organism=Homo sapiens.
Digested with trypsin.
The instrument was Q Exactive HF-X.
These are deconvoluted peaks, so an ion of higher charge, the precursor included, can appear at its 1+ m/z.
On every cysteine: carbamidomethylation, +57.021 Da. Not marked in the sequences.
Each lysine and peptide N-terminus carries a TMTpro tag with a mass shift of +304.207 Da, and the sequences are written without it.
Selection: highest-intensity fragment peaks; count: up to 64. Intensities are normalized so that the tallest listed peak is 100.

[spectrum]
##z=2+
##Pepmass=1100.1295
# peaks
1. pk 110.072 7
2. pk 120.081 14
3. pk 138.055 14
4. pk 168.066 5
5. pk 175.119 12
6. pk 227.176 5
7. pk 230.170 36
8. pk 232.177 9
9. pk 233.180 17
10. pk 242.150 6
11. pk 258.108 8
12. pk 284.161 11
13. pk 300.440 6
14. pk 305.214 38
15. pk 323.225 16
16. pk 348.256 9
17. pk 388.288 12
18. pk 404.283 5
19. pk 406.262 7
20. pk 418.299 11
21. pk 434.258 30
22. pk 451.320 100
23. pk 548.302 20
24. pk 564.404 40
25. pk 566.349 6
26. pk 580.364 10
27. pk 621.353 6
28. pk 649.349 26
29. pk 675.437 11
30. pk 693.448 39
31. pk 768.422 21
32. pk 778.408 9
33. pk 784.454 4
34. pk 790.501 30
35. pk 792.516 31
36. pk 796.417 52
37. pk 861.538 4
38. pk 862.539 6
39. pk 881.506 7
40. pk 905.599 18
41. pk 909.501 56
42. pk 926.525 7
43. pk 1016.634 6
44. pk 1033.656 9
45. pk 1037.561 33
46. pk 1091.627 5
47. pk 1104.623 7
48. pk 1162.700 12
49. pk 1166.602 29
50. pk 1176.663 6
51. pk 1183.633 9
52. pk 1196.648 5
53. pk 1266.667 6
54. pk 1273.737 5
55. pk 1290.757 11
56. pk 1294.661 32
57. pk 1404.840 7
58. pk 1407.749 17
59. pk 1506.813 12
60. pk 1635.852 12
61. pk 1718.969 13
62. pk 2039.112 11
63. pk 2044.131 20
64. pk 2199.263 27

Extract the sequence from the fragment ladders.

Neutral precursor mass: 2198.244 Da, from m/z 1100.1295 at charge 2+.

y ladder, starting at 19.018 for water plus a proton, read from the C-terminus:
y1 451.320: +432.302 = K(+304.21)
y2 564.404: +113.084 = L/I
y3 693.448: +129.044 = E
y4 792.516: +99.068 = V
y5 905.599: +113.083 = L/I
y6 1033.656: +128.057 = Q
y7 1162.700: +129.044 = E
y8 1290.757: +128.057 = Q
What remains between the final y ion and the whole peptide (MH+)? 908.49 = residues not identified by this step

b ladder (N-terminus first), start = proton (1.007):
b1 434.258: +433.251 = E with the terminal +304.21
b2 548.302: +114.044 = N
b3 649.349: +101.047 = T
b4 796.417: +147.068 = F
b5 909.501: +113.084 = L/I
b6 1037.561: +128.060 = Q
b7 1166.602: +129.041 = E
b8 1294.661: +128.059 = Q
b9 1407.749: +113.088 = L/I
b10 1506.813: +99.064 = V
b11 1635.852: +129.039 = E
Mass difference, last b ion to MH+ minus H2O: 545.39 = a gap that may be K(+304.21) + L/I (this step gives no order)

The peptide in the match is ENTFLQEQLVELK, at 2198.244 Da by calculation. The mass differences alone cannot distinguish L from I.

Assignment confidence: 99%
Marked peaks: imm(F) at 120.081, internal-LQ at 242.150, internal-QE at 258.108, tag ion at 305.214, a1 at 406.262, b1 at 434.258, y1 at 451.320, b2 at 548.302, y2 at 564.404, a3 at 621.353, b3 at 649.349, y3-H2O at 675.437, y3 at 693.448, a4 at 768.422, b4-H2O at 778.408, y4 at 792.516, b4 at 796.417, a5 at 881.506, y5 at 905.599, b5 at 909.501, y6-NH3 at 1016.634, y6 at 1033.656, b6 at 1037.561, parent-NH3²⁺ at 1091.627, y7 at 1162.700, b7 at 1166.602, a8 at 1266.667, y8-NH3 at 1273.737, y8 at 1290.757, b8 at 1294.661, b9 at 1407.749, b10 at 1506.813, b11 at 1635.852, parent at 2199.263